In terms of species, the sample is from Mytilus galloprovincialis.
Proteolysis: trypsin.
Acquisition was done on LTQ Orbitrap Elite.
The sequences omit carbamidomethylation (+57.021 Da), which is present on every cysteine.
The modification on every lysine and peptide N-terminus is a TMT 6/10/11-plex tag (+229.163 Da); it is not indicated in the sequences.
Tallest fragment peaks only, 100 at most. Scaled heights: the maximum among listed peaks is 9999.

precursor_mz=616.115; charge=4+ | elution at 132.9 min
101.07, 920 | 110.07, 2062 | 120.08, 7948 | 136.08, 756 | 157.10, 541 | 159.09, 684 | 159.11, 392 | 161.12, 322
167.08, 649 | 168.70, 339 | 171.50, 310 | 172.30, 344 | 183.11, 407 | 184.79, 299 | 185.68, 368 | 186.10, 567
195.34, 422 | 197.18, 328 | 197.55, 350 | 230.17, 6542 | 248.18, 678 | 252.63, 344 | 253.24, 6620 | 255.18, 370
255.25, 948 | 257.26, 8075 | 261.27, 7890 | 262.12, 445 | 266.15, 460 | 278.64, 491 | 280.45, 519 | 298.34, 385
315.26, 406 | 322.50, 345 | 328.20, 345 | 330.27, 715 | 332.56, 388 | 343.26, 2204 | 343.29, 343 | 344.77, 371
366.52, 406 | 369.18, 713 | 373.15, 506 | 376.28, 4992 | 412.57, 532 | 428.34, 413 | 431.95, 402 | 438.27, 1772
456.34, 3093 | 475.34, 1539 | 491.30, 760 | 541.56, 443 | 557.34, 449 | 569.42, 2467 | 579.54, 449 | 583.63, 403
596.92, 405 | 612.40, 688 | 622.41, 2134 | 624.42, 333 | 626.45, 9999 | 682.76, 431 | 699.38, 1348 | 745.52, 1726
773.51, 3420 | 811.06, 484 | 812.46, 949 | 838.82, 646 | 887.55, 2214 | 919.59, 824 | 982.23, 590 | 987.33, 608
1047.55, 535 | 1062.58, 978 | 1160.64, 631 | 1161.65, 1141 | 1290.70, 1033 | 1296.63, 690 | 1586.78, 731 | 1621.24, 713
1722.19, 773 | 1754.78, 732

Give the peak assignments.
376.28  y1
491.30  y2
343.26  b1
456.34  b2
569.42  b3
626.45  b4
773.51  b5
887.55  b6
315.26  a1
428.34  a2
745.52  a5
101.07  immonium Q
120.08  immonium F
230.17  cleaved tag

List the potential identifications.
{"ILLGFNQQVQENKDK": 0.99}

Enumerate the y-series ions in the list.
y1 and y2.